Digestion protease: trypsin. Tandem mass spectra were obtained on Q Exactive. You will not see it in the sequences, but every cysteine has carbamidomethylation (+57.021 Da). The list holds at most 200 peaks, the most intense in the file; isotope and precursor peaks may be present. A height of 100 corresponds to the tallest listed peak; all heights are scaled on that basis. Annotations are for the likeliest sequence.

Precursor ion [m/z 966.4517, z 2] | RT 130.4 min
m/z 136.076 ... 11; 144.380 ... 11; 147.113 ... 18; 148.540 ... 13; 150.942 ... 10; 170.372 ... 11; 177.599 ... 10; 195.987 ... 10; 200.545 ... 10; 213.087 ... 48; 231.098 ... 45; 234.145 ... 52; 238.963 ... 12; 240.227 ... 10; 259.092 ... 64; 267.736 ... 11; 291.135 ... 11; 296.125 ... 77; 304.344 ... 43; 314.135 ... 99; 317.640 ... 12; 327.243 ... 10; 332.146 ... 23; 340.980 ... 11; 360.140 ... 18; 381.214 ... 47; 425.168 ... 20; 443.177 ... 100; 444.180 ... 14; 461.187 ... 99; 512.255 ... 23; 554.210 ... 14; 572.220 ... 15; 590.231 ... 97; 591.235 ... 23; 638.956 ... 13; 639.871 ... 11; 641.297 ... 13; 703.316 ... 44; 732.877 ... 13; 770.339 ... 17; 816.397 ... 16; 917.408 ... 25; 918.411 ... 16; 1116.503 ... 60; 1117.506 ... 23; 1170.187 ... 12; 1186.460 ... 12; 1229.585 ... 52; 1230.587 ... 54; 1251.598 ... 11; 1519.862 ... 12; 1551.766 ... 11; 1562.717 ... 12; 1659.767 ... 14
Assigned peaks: 147.113: y1, 234.145: y2, 381.214: y3, 512.255: y4, 641.297: y5, 770.339: y6, 917.408: y7, 1116.503: y9, 1229.585: y10, 231.098: b2, 332.146: b3, 461.187: b4, 590.231: b5, 703.316: b6, 816.397: b7, 213.087: b2-18, 314.135: b3-18, 443.177: b4-18, 572.220: b5-18, 259.092: internal EE, 360.140: internal TEE, 444.180: b4-18 M+1, 591.235: b5 M+1, 918.411: y7 M+1, 1117.506: y9 M+1, 1230.587: y10 M+1
Top hit: (ac)-STTEEILAQFEEMFSK - confident, 99%
Mods: acetylation on the N-terminus
Elemental formula: C85H130N18O31S
Precursor mass error: +1.0 ppm
Share of listed intensity explained: 72%
Order taken from the database: S1-T2, A8-Q9